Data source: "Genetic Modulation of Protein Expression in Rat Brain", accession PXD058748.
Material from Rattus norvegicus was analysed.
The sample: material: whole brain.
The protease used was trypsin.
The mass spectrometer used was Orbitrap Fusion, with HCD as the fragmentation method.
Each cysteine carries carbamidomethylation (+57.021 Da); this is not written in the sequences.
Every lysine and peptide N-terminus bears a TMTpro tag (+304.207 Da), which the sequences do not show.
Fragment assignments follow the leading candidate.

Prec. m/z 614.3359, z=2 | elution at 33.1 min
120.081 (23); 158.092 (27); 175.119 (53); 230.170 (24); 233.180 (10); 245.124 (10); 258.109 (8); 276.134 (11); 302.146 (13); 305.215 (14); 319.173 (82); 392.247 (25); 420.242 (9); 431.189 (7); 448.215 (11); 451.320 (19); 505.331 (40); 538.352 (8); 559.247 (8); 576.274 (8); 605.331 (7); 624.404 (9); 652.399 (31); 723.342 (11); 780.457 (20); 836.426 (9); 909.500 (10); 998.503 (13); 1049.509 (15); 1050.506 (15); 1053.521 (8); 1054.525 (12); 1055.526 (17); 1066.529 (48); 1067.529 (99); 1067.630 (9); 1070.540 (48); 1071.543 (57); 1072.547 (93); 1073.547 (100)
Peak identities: [(120.081, "imm F"), (158.092, "y1-NH3"), (175.119, "y1"), (245.124, "y2-NH3"), (302.146, "y3-NH3"), (305.215, "intact tag"), (319.173, "y3"), (392.247, "b1"), (431.189, "y4-NH3"), (448.215, "y4"), (505.331, "b2"), (559.247, "y5-NH3"), (576.274, "y5"), (605.331, "precursor-H2O^2+"), (624.404, "a3"), (652.399, "b3"), (723.342, "y6"), (780.457, "b4"), (836.426, "y7"), (909.500, "b5")]
Call: SLFQEGSR - 99%
Molecular formula: C47[13C]7H87N13[15N]2O17 | Mass error: -0.6 ppm | Explained intensity: 40% | Backbone bonds with an ion: 6 of 7 | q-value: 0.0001 | Source protein: Vesicular inhibitory amino acid transporter (Slc32a1, O35458) | Residues: 408-415 | Neutral mass: 1226.657 Da | Residues the ladder does not order: G6-S7